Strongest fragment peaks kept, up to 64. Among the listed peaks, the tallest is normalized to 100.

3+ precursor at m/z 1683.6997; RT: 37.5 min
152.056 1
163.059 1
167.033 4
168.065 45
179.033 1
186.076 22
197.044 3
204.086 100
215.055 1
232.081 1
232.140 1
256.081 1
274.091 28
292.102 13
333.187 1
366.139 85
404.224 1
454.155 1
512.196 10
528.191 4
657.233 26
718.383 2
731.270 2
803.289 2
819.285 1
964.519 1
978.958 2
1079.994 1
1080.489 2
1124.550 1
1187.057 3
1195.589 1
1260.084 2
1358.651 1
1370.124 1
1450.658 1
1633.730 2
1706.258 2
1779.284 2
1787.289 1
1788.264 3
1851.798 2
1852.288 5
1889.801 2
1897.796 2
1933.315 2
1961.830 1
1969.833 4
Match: ITPNNN(HexNAc5Hex7Fuc1NeuAc2)GTYAC(cam)FVSNLATGR at M+1
Confidence in the match: very likely
Modified residues: an N-glycan of composition HexNAc5Hex7Fuc1NeuAc2 on N6 and carbamidomethylation on C11 | Calculated monoisotopic mass: 5047.0427 Da | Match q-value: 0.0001
Fragment annotation: 168.065 ox HexNAc-2H2O, 186.076 ox HexNAc-H2O, 204.086 ox HexNAc, 232.140 y2, 274.091 ox NeuAc-H2O, 292.102 ox NeuAc, 333.187 y3, 366.139 ox HexHexNAc, 404.224 y4, 512.196 ox HexHexNAcFuc, 528.191 ox Hex2HexNAc, 657.233 ox HexHexNAcNeuAc, 718.383 y7, 964.519 y9, 1124.550 y10, 1187.057 Y1 2+, 1195.589 y11, 1260.084 Y1+Fuc 2+, 1358.651 y12, 1450.658 Y4 2+

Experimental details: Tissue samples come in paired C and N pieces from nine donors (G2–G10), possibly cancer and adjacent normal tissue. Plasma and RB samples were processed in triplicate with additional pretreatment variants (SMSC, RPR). Proteins were proteolysed with trypsin. Fragmentation mode: HCD.